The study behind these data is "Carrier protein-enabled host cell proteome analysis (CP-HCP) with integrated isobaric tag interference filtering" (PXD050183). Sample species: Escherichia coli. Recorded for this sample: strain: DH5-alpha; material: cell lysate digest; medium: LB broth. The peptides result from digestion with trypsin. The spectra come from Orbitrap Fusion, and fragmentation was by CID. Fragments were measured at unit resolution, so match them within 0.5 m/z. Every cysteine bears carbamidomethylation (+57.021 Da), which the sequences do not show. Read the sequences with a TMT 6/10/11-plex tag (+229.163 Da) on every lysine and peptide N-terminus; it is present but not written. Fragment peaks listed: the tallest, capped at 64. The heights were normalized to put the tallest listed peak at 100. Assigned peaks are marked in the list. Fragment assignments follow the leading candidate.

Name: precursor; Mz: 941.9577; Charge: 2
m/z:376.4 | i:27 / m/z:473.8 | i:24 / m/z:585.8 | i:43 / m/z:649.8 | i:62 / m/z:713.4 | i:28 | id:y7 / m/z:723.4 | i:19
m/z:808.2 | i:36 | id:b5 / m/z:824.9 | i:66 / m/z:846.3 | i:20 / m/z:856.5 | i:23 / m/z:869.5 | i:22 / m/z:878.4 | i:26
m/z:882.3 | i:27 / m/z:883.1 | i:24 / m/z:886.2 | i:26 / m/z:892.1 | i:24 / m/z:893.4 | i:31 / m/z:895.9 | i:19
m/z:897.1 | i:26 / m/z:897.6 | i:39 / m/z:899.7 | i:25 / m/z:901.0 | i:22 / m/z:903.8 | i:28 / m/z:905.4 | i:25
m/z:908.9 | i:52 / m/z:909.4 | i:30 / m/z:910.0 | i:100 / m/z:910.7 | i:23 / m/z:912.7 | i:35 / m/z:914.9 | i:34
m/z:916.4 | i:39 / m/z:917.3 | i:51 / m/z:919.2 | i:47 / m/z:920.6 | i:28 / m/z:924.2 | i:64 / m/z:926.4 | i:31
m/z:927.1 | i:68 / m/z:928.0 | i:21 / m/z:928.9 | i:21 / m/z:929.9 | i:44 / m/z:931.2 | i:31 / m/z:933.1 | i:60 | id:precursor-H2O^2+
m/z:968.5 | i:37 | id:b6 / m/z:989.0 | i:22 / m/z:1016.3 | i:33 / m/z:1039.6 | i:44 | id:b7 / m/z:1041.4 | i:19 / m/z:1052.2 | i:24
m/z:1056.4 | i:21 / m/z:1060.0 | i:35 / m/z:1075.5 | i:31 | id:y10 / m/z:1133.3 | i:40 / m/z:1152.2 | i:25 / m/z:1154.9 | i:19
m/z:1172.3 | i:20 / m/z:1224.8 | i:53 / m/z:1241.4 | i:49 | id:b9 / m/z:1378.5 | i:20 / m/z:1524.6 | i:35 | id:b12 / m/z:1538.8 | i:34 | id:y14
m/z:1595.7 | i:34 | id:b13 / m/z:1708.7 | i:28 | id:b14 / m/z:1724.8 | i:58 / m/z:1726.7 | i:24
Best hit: DCSSECAMAGLLALR (0.99)
Modified residues: only the fixed ones | Formula: C73[13C]4H132N21[15N]O26S3 | Calculated monoisotopic mass: 1881.8950 Da | Intensity explained: 19% | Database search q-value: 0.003 | Protein: Phosphoglucomutase (pgm, P36938) | Taxon: Escherichia coli | Neutral mass: 1881.901 Da | Residues the ladder does not order: C2-E5, G10-L12